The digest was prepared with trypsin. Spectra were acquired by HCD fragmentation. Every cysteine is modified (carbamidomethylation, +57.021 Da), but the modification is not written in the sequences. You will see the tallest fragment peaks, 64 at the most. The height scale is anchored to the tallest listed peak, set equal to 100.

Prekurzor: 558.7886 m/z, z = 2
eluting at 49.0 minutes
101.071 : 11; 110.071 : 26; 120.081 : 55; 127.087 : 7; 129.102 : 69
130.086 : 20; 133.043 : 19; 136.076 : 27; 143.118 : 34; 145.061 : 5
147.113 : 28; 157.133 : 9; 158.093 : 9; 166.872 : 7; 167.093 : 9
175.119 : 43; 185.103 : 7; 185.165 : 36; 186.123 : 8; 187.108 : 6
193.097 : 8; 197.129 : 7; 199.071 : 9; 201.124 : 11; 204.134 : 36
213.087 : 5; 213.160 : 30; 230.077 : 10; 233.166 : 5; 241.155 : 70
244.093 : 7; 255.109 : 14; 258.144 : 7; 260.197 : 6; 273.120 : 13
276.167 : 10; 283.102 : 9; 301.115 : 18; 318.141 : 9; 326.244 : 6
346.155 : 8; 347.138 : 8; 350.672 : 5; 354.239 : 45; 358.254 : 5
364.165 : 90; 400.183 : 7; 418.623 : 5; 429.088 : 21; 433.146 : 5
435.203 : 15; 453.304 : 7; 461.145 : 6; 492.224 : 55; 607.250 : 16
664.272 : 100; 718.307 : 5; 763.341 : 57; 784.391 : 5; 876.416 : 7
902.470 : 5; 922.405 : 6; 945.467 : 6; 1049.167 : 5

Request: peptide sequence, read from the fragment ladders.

The precursor has m/z 558.7886 and charge 2+, which gives a neutral mass of 1115.563 Da.

y series, read from the C-terminus, beginning at water plus a proton (19.018):
y1 147.113: +128.095 = K
y2 204.134: +57.021 = G
y3 364.165: +160.031 = C(+57.02)
y4 435.203: +71.038 = A
y5 492.224: +57.021 = G
y6 607.250: +115.026 = D
y7 664.272: +57.022 = G
y8 763.341: +99.069 = V
Delta mass, final y ion to intact peptide (MH+): 353.23 = an unassigned stretch

b ladder (N-terminus first), start = proton (1.007):
b(n) 354.239: +353.232 = an unassigned stretch
b(n) 453.304: +99.065 = V

Putting the steps together: [353.232 Da]VGDGACGK. This is not a full sequence.

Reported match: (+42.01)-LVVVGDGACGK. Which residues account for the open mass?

353.232: (+42.01)-LVV, 353.231 by calculation
The whole peptide comes to 1115.564 Da, against 1115.563 measured.

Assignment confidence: 99%
Peak assignments: 129.102 -> y1-H2O, 130.086 -> y1-NH3, 133.043 -> imm C(cam), 147.113 -> y1, 186.123 -> y2-H2O, 187.108 -> y2-NH3, 204.134 -> y2, 230.077 -> int. GDG, 244.093 -> int. DGA, 301.115 -> int. GDGA, 326.244 -> a3, 346.155 -> y3-H2O, 347.138 -> y3-NH3, 354.239 -> b3, 364.165 -> y3, 435.203 -> y4, 453.304 -> b4, 492.224 -> y5, 607.250 -> y6, 664.272 -> y7, 763.341 -> y8